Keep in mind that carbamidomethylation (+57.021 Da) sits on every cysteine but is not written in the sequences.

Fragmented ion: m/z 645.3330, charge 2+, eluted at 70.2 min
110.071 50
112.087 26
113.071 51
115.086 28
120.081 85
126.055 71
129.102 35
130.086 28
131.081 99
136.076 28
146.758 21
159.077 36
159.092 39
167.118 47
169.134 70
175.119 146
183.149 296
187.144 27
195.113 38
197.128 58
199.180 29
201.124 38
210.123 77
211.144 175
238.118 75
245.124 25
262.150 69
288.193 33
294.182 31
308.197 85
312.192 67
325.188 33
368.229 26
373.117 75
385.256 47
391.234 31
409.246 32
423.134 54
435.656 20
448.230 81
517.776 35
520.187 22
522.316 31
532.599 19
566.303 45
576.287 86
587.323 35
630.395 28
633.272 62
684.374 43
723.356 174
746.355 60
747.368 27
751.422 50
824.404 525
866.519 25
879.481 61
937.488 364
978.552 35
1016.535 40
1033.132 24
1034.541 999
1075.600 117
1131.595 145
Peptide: GTPPLTFQWSR [very strong]
Molecular formula: C60H88N16O16; Theoretical neutral mass: 1288.6564 Da; Precursor error: -3.9 ppm; Matched intensity: 72%; Taxon: Homo sapiens; Stretches of unproven order: G1-T2
Assigned peaks: y1 = 175.119 | y2 = 262.150 | y3 = 448.230 | y4 = 576.287 | y5 = 723.356 | y6 = 824.404 | y7 = 937.488 | y8 = 1034.541 | y8 2+ = 517.776 | y9 = 1131.595 | y9 2+ = 566.303 | b2 = 159.077 | y2-NH3 = 245.124 | y8-H2O = 1016.535 | b3-H2O = 238.118 | a2 = 131.081 | int PP-CO = 167.118 | int PL-CO = 183.149 | int PP = 195.113 | int PL = 211.144 | int PLT-H2O = 294.182 | int PPL = 308.197 | int PLT = 312.192 | int TPPL = 409.246 | int PPLTFQ = 684.374 | imm(R-NH3) = 112.087 | imm(F) = 120.081 | imm(W) = 159.092

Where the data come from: The specimen is from Homo sapiens. Sample conditions: clinical group: histologically normal; time: adult; material: heart; extract: basic reversed-phase peptide fractionation; method: basic reversed-phase fractionation, LTQ Orbitrap Elite; fraction: 14. Fragmentation was carried out by HCD.